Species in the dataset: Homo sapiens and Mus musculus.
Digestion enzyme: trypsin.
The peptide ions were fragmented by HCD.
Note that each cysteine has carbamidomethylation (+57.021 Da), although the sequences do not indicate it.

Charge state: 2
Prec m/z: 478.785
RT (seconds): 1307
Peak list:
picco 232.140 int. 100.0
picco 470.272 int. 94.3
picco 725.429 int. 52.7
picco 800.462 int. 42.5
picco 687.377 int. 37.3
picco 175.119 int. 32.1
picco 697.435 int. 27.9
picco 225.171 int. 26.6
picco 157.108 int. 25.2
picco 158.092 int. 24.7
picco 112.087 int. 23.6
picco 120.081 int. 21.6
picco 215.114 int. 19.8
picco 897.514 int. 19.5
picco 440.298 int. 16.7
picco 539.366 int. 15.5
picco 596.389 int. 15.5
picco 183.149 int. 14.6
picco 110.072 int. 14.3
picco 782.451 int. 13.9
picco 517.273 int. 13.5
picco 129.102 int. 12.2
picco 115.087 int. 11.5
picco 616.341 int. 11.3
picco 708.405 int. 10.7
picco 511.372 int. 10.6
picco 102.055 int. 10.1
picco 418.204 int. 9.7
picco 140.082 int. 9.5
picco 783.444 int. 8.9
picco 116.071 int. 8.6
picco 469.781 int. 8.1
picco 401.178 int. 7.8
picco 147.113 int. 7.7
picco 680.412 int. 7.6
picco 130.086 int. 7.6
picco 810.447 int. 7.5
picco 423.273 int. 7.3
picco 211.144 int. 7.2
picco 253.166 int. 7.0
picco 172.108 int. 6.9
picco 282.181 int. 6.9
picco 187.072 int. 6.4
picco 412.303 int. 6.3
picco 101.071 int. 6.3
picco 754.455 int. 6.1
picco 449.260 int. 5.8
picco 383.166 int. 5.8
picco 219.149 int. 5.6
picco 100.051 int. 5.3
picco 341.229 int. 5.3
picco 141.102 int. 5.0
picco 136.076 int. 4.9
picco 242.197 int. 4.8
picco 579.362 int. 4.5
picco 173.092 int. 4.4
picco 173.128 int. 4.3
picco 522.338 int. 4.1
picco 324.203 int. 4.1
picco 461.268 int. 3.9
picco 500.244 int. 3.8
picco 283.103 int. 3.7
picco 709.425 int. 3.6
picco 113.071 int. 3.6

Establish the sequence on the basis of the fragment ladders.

The neutral mass calculated from the precursor m/z 478.785 and charge 2+ is 955.555 Da.

Starting from water plus a proton (19.018), the y series reads from the C-terminus:
y1 175.119: +156.101 = R
y2 232.140: +57.021 = G
y? 418.204: +186.064 = a mass that would fit W, or A + D, or E + G
y? 517.273: +99.069 = V
y? 616.341: +99.068 = V
y? 687.377: +71.036 = A
y? 800.462: +113.085 = L/I
Subtract the last y ion from the whole peptide (MH+): 156.10 = R

b fragments, read from the N-terminus, starting with one proton (1.007):
b? 341.229: +340.222 = a gap of unknown composition
b? 440.298: +99.069 = V
b? 539.366: +99.068 = V
b? 596.389: +57.023 = G
b? 725.429: +129.040 = E
b? 782.451: +57.022 = G
Step from the final b ion to the whole peptide (MH+ - H2O): 156.10 = R

The matched peptide reads RIAVVGEGR and has a calculated mass of 955.556 Da. The mass differences alone cannot distinguish L from I.

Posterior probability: 0.99
Matched peaks:
ion	m/z
Imm-E	102.06
Imm-R-17	112.09
y1-18	157.11
y1-17	158.09
y1	175.12
internal-GE	187.07
y2-17	215.11
y2	232.14
a2	242.20
b2-17	253.17
b3-17	324.20
b3	341.23
y4-17	401.18
a4	412.30
y4	418.20
b4-17	423.27
b4	440.30
precursor-18(2+)	469.78
precursor-17(2+)	470.27
y5-17	500.24
a5	511.37
y5	517.27
b5-17	522.34
b5	539.37
b6-17	579.36
b6	596.39
y6	616.34
y7	687.38
a7	697.44
b7-17	708.41
b7	725.43
a8	754.46
b8	782.45
y8	800.46